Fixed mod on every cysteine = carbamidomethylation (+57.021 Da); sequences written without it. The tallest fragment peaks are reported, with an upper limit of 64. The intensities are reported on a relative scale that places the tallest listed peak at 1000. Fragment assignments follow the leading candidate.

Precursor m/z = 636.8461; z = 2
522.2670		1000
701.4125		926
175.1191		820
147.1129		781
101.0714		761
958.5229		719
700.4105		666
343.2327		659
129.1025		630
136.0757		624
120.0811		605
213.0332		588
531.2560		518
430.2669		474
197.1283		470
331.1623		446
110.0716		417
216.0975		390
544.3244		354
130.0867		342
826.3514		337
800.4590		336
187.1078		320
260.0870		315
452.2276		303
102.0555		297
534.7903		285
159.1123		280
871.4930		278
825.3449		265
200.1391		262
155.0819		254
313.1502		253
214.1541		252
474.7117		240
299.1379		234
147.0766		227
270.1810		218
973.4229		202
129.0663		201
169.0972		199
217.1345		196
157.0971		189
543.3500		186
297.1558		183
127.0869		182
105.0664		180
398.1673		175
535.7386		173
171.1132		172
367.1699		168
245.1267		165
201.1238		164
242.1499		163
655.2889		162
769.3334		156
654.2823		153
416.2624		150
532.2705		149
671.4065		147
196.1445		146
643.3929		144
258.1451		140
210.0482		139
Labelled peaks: y1 (147.1129), y3 (343.2327), y4 (430.2669), y5 (543.3500), y6 (671.4065), y7 (800.4590), y8 (871.4930), y9 (958.5229), b2 (187.1078), y1-H2O (129.1025), y1-NH3 (130.0867), y10-H2O^2 (534.7903), b2-H2O (169.0972), b3-H2O (297.1558), a2 (159.1123), Q immonium (101.0714), E immonium (102.0555)
Rank 1: VSQSAEQLSPVK (0.99)
Elemental formula: C54H93N15O20
Monoisotopic mass: 1271.6721 Da
Precursor error: +4.3 ppm
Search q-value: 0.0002
Species: Caenorhabditis elegans
Neutral mass: 1271.678 Da
Residues the ladder does not order: V1-S2, P10-V11

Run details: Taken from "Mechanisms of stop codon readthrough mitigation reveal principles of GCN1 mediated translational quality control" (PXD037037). The study covers Caenorhabditis elegans and Homo sapiens. The digest was prepared with trypsin. Spectra from Q Exactive HF, fragmentation method HCD.